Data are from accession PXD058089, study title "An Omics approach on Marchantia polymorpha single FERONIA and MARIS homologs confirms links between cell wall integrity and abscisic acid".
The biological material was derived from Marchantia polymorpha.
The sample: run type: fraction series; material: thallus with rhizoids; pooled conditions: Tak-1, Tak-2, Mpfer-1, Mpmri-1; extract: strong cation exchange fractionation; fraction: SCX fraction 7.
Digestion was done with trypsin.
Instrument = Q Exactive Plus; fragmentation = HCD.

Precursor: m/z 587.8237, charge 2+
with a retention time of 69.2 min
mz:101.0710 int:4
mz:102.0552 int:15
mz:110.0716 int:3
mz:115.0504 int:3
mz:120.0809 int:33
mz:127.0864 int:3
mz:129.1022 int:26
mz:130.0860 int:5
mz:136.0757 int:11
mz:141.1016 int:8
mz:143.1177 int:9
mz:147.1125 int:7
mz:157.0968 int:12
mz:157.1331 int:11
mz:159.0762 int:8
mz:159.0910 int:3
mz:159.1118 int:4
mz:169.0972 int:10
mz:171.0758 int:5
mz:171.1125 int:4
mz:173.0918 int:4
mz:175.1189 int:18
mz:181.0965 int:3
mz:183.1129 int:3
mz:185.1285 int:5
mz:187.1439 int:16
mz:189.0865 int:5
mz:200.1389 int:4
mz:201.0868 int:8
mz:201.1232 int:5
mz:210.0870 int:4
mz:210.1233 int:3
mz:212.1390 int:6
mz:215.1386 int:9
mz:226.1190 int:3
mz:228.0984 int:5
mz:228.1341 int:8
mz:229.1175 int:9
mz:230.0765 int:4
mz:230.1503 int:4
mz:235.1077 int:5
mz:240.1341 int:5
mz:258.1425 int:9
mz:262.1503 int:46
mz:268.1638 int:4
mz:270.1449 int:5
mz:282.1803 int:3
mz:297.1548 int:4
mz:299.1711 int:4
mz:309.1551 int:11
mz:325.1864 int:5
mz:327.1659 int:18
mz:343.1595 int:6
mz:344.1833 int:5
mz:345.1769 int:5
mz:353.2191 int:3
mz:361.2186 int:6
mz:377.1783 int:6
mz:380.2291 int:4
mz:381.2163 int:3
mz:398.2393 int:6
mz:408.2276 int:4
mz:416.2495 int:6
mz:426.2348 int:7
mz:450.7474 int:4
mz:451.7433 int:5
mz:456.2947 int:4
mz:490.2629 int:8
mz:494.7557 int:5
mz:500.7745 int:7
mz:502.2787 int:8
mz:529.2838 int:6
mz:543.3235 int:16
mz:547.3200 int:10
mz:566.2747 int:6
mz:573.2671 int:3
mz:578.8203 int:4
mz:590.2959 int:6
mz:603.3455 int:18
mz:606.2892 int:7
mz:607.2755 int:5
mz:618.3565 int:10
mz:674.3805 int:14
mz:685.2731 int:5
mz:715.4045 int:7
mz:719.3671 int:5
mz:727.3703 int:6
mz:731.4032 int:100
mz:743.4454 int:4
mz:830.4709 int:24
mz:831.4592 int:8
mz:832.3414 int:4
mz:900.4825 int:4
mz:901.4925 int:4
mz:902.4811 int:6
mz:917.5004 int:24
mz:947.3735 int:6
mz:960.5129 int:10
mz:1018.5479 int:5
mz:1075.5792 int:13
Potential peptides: {"VGTSVGALLDSR": "99%"}
Theoretical neutral mass: 1173.6354 Da
Cleavages seen: 11 of 11
Ion assignments: 175.1189 y1+, 262.1503 y2+, 377.1783 y3+, 490.2629 y4+, 603.3455 y5+, 674.3805 y6+, 731.4032 y7+, 830.4709 y8+, 917.5004 y9+, 1018.5479 y10+, 1075.5792 y11+, 157.0968 b2+, 258.1425 b3+, 345.1769 b4+, 900.4825 y9-NH3+, 450.7474 y9-NH3++, 500.7745 y10-H2O++, 529.2838 y11-H2O++, 240.1341 b3-H2O+, 327.1659 b4-H2O+, 426.2348 b5-H2O+, 129.1022 a2+, 230.1503 a3+, 578.8203 prec-H2O++, 157.1331 int. AL-CO, 159.0762 int. GT, 171.0758 int. TS-H2O, 185.1285 int. AL, 189.0865 int. TS, 201.1232 int. LD-CO, 228.1341 int. VGA, 229.1175 int. LD, 901.4925 y9-NH3+ isotope